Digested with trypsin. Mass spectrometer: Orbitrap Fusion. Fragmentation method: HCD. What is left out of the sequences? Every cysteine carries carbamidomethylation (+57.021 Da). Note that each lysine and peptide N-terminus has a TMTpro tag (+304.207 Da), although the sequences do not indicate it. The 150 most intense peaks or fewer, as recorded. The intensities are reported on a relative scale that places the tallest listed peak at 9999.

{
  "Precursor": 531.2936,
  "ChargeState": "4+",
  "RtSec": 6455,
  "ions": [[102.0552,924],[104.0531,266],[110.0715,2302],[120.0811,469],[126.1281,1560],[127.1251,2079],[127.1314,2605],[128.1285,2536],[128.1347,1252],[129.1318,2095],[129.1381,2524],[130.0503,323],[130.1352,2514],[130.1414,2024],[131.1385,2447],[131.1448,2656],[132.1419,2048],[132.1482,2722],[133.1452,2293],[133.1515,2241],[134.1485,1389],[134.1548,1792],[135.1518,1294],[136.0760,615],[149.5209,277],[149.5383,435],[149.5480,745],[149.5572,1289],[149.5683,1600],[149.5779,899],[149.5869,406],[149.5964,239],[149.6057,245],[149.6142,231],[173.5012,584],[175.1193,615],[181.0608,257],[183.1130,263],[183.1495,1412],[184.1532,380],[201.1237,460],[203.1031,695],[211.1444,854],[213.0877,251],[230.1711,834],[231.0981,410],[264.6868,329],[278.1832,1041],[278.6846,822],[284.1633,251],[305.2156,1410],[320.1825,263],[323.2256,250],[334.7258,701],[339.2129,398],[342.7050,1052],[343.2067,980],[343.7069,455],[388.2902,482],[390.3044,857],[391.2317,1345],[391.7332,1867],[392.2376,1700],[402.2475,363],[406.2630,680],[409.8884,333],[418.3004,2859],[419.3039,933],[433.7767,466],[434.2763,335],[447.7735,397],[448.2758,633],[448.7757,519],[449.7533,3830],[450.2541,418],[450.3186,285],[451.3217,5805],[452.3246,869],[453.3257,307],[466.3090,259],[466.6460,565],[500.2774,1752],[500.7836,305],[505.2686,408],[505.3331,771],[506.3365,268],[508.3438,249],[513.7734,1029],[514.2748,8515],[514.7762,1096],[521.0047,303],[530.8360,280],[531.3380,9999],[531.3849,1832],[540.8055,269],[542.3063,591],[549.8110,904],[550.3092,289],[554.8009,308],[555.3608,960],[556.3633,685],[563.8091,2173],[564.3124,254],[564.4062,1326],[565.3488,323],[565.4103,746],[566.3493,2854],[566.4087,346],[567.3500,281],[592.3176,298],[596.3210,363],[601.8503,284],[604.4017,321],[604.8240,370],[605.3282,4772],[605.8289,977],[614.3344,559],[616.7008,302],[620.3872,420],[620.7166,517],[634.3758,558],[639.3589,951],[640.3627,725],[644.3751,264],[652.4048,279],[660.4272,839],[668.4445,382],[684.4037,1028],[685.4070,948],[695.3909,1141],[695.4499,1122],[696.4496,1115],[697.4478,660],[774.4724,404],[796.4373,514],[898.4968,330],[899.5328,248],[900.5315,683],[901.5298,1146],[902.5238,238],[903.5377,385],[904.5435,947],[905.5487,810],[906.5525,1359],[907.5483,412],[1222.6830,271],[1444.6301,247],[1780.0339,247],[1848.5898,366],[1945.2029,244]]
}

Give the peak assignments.
451.3217 y1, 566.3493 y2, 695.3909 y3, 796.4373 y4, 418.3004 b1, 668.4445 b3, 334.7258 b3^2, 898.4968 b5, 449.7533 b5^2, 514.2748 b6^2, 563.8091 b7^2, 614.3344 b8^2, 505.2686 b6-H2O^2, 554.8009 b7-H2O^2, 605.3282 b8-H2O^2, 390.3044 a1, 183.1130 int VT-H2O, 201.1237 int VT, 203.1031 int TE-CO, 213.0877 int TE-H2O, 231.0981 int TE, 102.0552 imm. E, 110.0715 imm. H, 305.2156 intact tag, 126.1281 tag reporter, 127.1251 tag reporter, 127.1314 tag reporter, 128.1285 tag reporter, 128.1347 tag reporter, 129.1318 tag reporter, 129.1381 tag reporter, 130.1352 tag reporter, 130.1414 tag reporter, 131.1385 tag reporter, 131.1448 tag reporter, 132.1419 tag reporter, 132.1482 tag reporter, 133.1452 tag reporter, 133.1515 tag reporter, 134.1485 tag reporter, 134.1548 tag reporter, 135.1518 tag reporter, 419.3039 b1 iso1, 450.2541 b5^2 iso1, 452.3246 y1 iso1, 453.3257 y1 iso2, 514.7762 b6^2 iso1, 564.3124 b7^2 iso1, 567.3500 y2 iso1, 605.8289 b8-H2O^2 iso1

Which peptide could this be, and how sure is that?
1. ILHDDEVTVTEDK	0.90
2. IHLDDEVTVTEDK	0.05
The peaks leave doubt about the order of one residue pair.

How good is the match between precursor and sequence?
With a calculated m/z of 531.2935, the error comes to +0.1 ppm.

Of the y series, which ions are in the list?
y1, y2, y3 and y4.

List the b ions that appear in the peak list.
b1, b3, b5, b6, b7 and b8.